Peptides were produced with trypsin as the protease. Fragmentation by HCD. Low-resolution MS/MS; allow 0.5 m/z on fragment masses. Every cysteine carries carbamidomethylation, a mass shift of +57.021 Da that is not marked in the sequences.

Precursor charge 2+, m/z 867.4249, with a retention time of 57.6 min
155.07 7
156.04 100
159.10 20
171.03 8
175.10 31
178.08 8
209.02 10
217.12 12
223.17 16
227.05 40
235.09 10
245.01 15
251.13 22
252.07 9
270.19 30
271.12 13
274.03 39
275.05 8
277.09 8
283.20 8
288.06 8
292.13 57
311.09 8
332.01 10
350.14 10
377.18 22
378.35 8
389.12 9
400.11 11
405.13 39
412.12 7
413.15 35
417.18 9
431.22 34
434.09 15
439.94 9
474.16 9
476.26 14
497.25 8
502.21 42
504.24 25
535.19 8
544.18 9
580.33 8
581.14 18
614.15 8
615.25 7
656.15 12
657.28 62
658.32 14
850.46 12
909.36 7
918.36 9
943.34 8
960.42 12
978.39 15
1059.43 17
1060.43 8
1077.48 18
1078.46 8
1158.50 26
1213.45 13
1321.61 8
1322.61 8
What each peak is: y1 +H (156.04); y2 +A (227.05); y3 +W (413.15); y5 +PF (657.28); b2 +GP (155.07); b3 +H (292.13); b4 +L (405.13); b5 +V (504.24); b10 (978.39); b11 +V (1077.48); b13 +PF (1321.61); y2-H2O (209.02); y11-NH3 (1213.45); b3-H2O (274.03); b6-H2O (614.15); b10-H2O (960.42); b11-H2O (1059.43); a4 (377.18); a5 (476.26); immonium W (159.10); y5 13C (658.32); b11 13C (1078.46); b13 13C (1322.61)
Best candidate: GPHLVQSDGSVPFWAH
Estimated confidence: firm
Modified residues: none; Monoisotopic mass: 1732.8322 Da; Intensity explained: 53%; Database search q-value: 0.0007; Termini: one end was not made by the enzyme; Order not shown by the fragments: G1-P2, Q6-S10, P12-F13